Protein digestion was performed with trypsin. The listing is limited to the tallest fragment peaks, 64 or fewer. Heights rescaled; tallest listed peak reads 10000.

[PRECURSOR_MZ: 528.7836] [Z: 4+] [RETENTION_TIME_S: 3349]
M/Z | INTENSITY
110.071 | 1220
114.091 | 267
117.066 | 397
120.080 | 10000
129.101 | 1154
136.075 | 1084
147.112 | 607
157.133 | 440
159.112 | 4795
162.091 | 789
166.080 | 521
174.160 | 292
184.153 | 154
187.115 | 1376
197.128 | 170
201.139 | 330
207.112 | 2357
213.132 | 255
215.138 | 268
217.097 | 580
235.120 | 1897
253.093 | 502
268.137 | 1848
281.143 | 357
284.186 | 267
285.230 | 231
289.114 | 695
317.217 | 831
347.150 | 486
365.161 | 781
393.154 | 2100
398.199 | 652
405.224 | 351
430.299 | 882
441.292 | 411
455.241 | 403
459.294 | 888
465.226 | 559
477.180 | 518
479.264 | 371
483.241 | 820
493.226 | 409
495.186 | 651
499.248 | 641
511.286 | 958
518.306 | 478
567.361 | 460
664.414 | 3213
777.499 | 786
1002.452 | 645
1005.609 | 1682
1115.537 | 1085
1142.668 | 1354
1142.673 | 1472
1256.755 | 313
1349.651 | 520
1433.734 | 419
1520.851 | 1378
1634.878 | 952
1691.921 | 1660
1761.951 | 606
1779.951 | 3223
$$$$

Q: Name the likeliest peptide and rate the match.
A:
  FSVSGDYTLHDILPHLGIK (99%)

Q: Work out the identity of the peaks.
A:
110.07  imm. H
120.08  imm. F
129.10  y1-H2O
136.08  imm. Y
147.11  y1
159.11  y3²⁺
197.13  internal TL-H2O
207.11  a2
215.14  internal TL
217.10  b2-H2O
235.12  internal PH
253.09  internal HD
284.19  y5²⁺
317.22  y3
405.22  internal PHLG
430.30  y4
479.26  internal LHDI
493.23  internal DYTL
518.31  internal PHLGI
567.36  y5
664.41  y6
777.50  y7
1005.61  y9
1142.67  y10
1634.88  y14
1691.92  y15

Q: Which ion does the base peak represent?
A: The peak at m/z 120.080 is assigned to imm. F, which represents the immonium ion of phenylalanine.

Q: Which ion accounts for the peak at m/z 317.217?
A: Assignment for m/z 317.217: y3, i.e. the last 3 residues (GIK), charge 1+.